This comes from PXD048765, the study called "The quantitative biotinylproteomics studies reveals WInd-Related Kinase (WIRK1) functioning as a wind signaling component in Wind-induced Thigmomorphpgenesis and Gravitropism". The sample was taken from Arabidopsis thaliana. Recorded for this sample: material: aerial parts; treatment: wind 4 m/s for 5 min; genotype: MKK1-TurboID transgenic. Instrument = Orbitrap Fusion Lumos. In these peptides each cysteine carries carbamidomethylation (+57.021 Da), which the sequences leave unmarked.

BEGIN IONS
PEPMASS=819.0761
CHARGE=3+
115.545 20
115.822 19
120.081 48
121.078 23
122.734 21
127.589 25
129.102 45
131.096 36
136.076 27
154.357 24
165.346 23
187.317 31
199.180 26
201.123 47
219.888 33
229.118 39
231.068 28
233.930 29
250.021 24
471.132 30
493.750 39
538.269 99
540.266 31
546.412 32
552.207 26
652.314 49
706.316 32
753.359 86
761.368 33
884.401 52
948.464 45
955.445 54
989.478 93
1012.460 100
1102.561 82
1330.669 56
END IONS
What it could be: unidentified